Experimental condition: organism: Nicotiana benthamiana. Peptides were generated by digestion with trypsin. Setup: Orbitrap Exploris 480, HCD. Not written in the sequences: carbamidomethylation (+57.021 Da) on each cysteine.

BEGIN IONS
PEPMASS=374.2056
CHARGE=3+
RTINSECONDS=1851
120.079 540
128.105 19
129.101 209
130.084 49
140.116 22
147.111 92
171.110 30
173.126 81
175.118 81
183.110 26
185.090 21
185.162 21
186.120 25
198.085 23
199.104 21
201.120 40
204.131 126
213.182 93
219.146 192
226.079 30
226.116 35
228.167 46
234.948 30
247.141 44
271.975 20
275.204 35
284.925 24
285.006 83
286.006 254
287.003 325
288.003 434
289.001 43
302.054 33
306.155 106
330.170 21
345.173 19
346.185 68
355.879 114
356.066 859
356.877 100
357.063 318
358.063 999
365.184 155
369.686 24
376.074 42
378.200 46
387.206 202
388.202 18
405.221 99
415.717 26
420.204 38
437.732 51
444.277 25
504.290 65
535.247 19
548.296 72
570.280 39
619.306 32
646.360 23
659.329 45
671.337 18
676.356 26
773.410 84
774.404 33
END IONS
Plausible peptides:
  FVTPQKTDGK	99%
Mods: none | Elemental formula: C50H81N13O16 | Matched intensity: 28% | Backbone bonds with an ion: 7 of 9 | Observed mass: 1119.595 Da | Stretches of unproven order: F1-V2, T7-D8
Matched peaks: imm F = 120.079, y(1)-H2O = 129.101, y(1)-NH3 = 130.084, y(1) = 147.111, y(2)-H2O = 186.120, y(2) = 204.131, a(2) = 219.146, b(2) = 247.141, y(6)-NH3(2+) = 330.170, internal KTD = 345.173, y(7)-H2O(2+) = 378.200, y(7)(2+) = 387.206, y(4) = 420.204, y(8)(2+) = 437.732, y(5) = 548.296, internal PQKTD = 570.280, y(6)-NH3 = 659.329, y(6) = 676.356, y(7) = 773.410